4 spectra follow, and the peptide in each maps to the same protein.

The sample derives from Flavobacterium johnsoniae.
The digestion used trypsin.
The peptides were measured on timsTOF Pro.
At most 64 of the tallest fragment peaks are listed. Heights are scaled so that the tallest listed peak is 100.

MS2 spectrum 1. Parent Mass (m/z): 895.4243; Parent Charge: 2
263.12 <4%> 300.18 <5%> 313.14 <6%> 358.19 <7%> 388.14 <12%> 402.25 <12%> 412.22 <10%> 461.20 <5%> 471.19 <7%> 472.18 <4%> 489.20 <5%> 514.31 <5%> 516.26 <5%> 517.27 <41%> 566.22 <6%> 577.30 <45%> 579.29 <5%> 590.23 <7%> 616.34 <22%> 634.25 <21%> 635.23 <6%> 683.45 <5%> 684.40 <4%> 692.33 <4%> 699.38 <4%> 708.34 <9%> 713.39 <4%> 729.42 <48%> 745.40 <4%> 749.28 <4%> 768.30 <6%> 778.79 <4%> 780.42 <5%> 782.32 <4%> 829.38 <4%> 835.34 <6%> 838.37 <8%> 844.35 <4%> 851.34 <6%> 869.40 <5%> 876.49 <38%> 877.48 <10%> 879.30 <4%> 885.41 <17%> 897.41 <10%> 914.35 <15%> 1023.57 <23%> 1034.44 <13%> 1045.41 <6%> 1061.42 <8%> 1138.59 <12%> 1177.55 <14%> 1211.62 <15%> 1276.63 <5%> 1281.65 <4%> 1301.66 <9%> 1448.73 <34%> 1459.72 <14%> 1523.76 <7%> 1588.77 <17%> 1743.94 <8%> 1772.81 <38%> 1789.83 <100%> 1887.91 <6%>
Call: NSEGTYDFFLVDLNR
Reliability: high
Labelled peaks: precursor (1789.83); y6 (729.42); y4 (517.27); y7 (876.49); y8 (1023.57); y5 (616.34); b6-H2O (634.25); y13 (1588.77); b8 (914.35); y12 (1459.72); y9 (1138.59); b4 (388.14); y3 (402.25); y10 (1301.66); b9 (1061.42); b5-H2O (471.19); b6-NH3 (635.23); b5 (489.20); a5 (461.20); b7-H2O (749.28)

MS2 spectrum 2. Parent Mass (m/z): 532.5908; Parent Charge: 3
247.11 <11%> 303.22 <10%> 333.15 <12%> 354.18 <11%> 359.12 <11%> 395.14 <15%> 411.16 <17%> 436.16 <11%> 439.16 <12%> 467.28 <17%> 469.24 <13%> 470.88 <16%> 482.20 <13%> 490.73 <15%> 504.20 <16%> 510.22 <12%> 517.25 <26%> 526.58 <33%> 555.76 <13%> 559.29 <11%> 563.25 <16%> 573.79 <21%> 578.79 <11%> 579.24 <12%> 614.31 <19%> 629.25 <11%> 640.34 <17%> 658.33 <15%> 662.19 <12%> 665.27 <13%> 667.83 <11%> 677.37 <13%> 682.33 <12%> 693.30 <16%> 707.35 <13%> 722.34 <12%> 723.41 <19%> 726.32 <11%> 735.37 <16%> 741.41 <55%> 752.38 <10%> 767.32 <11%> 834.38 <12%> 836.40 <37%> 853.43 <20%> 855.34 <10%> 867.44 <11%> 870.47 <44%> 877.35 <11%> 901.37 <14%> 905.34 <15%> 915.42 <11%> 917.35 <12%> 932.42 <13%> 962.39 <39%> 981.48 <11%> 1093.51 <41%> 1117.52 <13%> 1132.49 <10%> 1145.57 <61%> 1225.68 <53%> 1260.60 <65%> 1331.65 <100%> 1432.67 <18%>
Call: YTADFQEQFYRK
Reliability: high
Labelled peaks: y10 (1331.65); y9 (1260.60); y8 (1145.57); y5 (741.41); precursor-H2O+++ (526.58); y6-NH3 (853.43); y11 (1432.67); y7-NH3 (981.48); b6 (726.32); b2-H2O (247.11); b7 (855.34); y2 (303.22)

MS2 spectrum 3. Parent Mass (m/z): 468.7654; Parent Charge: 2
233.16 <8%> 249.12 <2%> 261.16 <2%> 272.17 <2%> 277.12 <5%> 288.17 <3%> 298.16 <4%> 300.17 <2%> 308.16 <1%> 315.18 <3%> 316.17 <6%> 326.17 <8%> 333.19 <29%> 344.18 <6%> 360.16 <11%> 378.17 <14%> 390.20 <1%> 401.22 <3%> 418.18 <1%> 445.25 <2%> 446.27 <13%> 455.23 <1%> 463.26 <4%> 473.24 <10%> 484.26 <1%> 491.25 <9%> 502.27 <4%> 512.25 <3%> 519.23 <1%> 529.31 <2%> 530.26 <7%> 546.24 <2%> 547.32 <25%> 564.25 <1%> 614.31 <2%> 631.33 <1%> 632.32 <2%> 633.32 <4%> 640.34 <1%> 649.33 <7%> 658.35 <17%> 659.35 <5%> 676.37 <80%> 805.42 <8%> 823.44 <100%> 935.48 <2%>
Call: IFETLWK
Reliability: high
Labelled peaks: y6 (823.44); y5 (676.37); y2 (333.19); y4 (547.32); y5-H2O (658.35); internal FET (378.17); y3 (446.27); internal FET-H2O (360.16); b4-H2O (473.24); b4 (491.25); a2 (233.16); internal ETL-H2O (326.17); y6-H2O (805.42); internal ETLW (530.26); y2-NH3 (316.17); internal ETL (344.18); internal FE (277.12); a4 (463.26); internal TLW (401.22); y2-H2O (315.18); internal FE-CO (249.12); b2 (261.16); y4-H2O (529.31); b3 (390.20)

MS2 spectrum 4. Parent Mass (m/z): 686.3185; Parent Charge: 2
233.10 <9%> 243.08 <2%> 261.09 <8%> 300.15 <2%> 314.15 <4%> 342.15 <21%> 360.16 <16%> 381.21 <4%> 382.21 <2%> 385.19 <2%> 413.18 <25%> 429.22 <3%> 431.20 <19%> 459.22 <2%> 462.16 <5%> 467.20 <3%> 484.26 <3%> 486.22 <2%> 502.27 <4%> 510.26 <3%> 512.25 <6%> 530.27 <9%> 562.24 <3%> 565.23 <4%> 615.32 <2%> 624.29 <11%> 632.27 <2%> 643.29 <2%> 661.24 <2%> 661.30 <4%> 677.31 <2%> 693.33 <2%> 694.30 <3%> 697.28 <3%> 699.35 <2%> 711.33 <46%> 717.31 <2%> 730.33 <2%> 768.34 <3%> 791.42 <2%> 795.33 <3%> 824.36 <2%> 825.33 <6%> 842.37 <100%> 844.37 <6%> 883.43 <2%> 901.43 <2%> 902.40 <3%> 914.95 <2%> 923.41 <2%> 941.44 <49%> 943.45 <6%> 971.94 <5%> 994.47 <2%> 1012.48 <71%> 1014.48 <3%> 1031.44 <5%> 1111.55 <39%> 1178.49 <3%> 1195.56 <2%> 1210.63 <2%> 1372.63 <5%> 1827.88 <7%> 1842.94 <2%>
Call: EMVAVMSNEYAK
Reliability: high
Labelled peaks: y7 (842.37); y9 (1012.48); y8 (941.44); y6 (711.33); y10 (1111.55); b4-H2O (413.18); b3-H2O (342.15); b4 (431.20); b3 (360.16); y5 (624.29); b5 (530.27); a2 (233.10); b2 (261.09); b5-H2O (512.25); b8-H2O (844.37); internal MSNE (462.16); a5 (502.27); b6 (661.30); y3 (381.21); y4 (510.26); y6-NH3 (694.30); b7-H2O (730.33); y9-H2O (994.47); precursor-H2O++ (677.31); y7-H2O (824.36); b2-H2O (243.08); y6-H2O (693.33); b6-H2O (643.29)

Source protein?
Kdo domain containing protein (SAMN05444388_105263, A0A1M5P7I4).

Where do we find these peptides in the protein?
NSEGTYDFFLVDLNR (166-180), EMVAVMSNEYAK (204-215), IFETLWK (225-231), YTADFQEQFYRK (232-243).

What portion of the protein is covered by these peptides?
Coverage: 46 of 255 residues, 18%.